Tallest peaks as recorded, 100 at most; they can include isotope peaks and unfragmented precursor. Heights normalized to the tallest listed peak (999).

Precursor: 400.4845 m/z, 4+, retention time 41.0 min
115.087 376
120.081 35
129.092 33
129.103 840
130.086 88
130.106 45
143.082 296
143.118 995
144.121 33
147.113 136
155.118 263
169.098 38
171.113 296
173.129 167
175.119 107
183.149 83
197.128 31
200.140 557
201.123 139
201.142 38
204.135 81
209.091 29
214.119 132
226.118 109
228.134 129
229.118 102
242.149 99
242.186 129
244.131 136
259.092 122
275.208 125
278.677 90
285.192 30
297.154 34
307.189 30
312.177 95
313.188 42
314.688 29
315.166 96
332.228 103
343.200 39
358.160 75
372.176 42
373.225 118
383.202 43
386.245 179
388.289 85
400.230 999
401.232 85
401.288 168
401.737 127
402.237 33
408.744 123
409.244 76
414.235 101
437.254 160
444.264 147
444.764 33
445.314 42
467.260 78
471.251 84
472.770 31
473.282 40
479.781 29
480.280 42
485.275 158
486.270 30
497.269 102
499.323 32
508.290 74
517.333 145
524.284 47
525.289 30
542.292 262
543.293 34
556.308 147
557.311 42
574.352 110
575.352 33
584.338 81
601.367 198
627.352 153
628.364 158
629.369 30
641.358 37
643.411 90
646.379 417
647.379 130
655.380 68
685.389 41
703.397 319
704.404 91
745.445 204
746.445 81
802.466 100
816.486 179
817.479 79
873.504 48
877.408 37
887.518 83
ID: (cam)-GIDKAVAAAVEELKK (0.45) / GID(cam)KAVAAAVEELKK (0.15) / none of these (0.40)
Peak assignments (first sequence):
mz,ion
147.11,y1 +K
275.21,y2 +K
388.29,y3 +L
517.33,y4 +E
646.38,y5 +E
745.45,y6 +V
373.23,y6++
816.49,y7 +A
408.74,y7++
887.52,y8 +A
444.26,y8++
479.78,y9++ +A
228.13,b2 +(cam)-GI
471.25,b4 +DK
542.29,b5 +A
641.36,b6 +V
129.10,y1-H2O
130.09,y1-NH3
499.32,y4-H2O
628.36,y5-H2O
314.69,y5-H2O++
524.28,b5-H2O
312.18,b6-H2O++
200.14,a2
315.17,a3
214.12,internal AAA
242.15,internal AVA
313.19,internal AVAA
358.16,internal VEE
372.18,internal EEL
414.24,internal DKAV
130.11,y1-H2O iso1
201.14,a2 iso1
409.24,y7++ iso1
444.76,y8++ iso1
525.29,b5-H2O iso1
543.29,b5 iso1
629.37,y5-H2O iso1
647.38,y5 iso1
746.45,y6 iso1

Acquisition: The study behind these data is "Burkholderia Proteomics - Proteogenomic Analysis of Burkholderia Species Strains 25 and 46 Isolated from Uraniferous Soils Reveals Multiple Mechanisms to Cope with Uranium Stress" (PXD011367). Source organism: Burkholderia sp. H5.7(2011). Cell pellets lysed in SDS buffer with freeze-thaw and bead beating; SDS-PAGE lanes cut into four sections, in-gel trypsin digestion; nanoLC C18 60 min gradient, Q Exactive HF data-dependent MS/MS; three technical replicates. Sample details: strain: SRS-46; genome: SAMN08567954; material: cells; treatment: untreated (no uranium); dose: 0 µM uranium; time: 1 day; medium: 4 M medium with 0.04% yeast extract. Digestion: trypsin.